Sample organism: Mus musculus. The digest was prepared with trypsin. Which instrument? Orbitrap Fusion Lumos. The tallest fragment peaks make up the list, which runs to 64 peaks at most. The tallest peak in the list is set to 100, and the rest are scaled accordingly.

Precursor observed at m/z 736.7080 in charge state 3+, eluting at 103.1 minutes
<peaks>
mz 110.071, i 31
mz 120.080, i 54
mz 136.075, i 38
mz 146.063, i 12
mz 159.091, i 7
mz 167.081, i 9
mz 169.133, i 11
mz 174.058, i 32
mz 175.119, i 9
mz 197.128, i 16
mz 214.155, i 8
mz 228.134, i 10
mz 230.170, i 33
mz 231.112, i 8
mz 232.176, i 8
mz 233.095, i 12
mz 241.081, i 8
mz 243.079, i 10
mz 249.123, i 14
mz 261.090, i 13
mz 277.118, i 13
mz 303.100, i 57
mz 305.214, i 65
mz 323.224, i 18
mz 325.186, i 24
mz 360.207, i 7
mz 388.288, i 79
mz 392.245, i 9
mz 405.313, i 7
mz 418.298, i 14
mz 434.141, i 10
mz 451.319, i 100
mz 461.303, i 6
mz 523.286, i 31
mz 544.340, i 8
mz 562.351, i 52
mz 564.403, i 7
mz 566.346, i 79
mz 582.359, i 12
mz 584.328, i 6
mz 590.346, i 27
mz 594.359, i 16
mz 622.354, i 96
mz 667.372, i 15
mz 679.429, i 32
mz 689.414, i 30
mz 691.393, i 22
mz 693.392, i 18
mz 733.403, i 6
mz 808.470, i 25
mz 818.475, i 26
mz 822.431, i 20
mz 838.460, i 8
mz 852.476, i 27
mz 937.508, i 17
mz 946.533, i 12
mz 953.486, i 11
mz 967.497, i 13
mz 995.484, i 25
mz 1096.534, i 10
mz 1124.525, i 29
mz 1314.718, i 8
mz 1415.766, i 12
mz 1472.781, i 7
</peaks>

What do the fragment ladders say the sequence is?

Precursor m/z = 736.7080, charge = 3+, neutral mass = 2207.102 Da.

y series, C-terminal end first, starting from the mass of water plus a proton (19.018):
y1 451.319: +432.301 = K(+304.21)
y2 566.346: +115.027 = D
y3 679.429: +113.083 = L/I
y4 808.470: +129.041 = E
y5 937.508: +129.038 = E
From the final y ion to the full peptide (MH+): 1270.60 = a gap that this step does not resolve

b-ion series, N-terminus onward, starting at 1.007 (a proton):
b1 174.058: +173.051 = M with the terminal +42.01
b2 303.100: +129.042 = E
b3 434.141: +131.041 = M
b5 995.484: +561.343 = a gap, perhaps E + K(+304.21)
b6 1124.525: +129.041 = E

Joining the ladders at b 1124.525 and y 937.508: 147.08 = F

These steps get as far as [Acetyl]-MEM<gap 561.343>EFEELDK[TMTpro], leaving the gaps open. L is written for L/I.

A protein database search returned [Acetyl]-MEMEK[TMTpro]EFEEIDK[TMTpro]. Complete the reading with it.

- EK[TMTpro]: calculated 561.345, observed 561.343
Calculated mass 2207.099 Da; observed 2207.102 Da.

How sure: 99%
Annotation: 120.080 = immonium F | 146.063 = a1 | 174.058 = b1 | 303.100 = b2 | 305.214 = cleaved tag | 434.141 = b3 | 451.319 = y1 | 566.346 = y2 | 679.429 = y3 | 691.393 = int EK[TMTpro]E | 693.392 = int MEK[TMTpro] | 808.470 = y4 | 822.431 = int EMEK[TMTpro] | 838.460 = int EK[TMTpro]EF | 937.508 = y5 | 995.484 = b5 | 1096.534 = a6 | 1124.525 = b6